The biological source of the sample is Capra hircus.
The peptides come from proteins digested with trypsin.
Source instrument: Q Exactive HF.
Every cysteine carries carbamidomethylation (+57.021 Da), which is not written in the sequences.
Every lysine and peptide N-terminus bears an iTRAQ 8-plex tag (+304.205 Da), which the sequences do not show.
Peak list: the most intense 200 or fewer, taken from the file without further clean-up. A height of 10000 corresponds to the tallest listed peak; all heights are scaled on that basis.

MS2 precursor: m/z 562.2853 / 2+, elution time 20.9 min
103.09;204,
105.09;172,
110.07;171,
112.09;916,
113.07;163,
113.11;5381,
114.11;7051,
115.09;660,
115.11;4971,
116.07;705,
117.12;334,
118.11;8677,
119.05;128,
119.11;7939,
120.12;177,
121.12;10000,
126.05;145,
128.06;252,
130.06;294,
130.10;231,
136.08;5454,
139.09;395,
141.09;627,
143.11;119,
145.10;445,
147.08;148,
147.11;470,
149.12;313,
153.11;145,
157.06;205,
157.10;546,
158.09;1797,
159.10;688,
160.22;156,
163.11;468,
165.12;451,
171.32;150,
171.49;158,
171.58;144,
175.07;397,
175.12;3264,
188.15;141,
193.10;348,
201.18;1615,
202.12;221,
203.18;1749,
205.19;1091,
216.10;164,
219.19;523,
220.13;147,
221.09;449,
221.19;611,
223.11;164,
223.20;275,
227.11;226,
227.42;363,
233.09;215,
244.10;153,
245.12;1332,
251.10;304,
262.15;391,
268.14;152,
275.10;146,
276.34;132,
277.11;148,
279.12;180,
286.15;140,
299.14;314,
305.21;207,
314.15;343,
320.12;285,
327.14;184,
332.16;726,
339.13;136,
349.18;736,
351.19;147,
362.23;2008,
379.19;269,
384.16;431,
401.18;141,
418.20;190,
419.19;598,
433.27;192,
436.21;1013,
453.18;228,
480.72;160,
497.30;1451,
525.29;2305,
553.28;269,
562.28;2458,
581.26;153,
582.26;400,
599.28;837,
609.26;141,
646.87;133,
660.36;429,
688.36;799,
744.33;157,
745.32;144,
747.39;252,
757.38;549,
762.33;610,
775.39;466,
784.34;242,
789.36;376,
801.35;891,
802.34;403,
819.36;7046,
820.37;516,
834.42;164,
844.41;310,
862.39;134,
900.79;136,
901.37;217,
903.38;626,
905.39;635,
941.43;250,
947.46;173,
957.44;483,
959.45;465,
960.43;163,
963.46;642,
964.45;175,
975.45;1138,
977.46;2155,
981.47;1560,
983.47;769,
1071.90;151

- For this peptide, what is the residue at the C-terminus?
  R (arginine).

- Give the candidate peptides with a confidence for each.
  GYYSSSR
Probability: 99%

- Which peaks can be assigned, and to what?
  175.12 y1, 262.15 y2, 349.18 y3, 436.21 y4, 599.28 y5, 762.33 y6, 362.23 b1, 525.29 b2, 688.36 b3, 775.39 b4, 158.09 y1-NH3, 245.12 y2-NH3, 332.16 y3-NH3, 418.20 y4-H2O, 419.19 y4-NH3, 581.26 y5-H2O, 582.26 y5-NH3, 744.33 y6-H2O, 757.38 b4-H2O, 844.41 b5-H2O, 497.30 a2, 660.36 a3, 747.39 a4, 553.28 precursor-H2O(2+), 562.28 precursor(2+), 147.08 internal-SS-CO, 157.06 internal-SS-H2O, 175.07 internal-SS, 233.09 internal-YS-H2O, 251.10 internal-YS, 299.14 internal-YY-CO, 327.14 internal-YY, 112.09 immonium R-NH3, 136.08 immonium Y, 305.21 tag ion, 113.11 tag reporter, 114.11 tag reporter, 115.11 tag reporter, 117.12 tag reporter, 118.11 tag reporter, 119.11 tag reporter, 120.12 tag reporter, 121.12 tag reporter

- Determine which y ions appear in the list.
  y1, y2, y3, y4, y5 and y6.

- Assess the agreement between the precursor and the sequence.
  Taking 562.2879 as the calculated m/z, the error equals -4.6 ppm.

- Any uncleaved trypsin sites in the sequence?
  No, none.

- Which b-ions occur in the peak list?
  b1, b2, b3 and b4.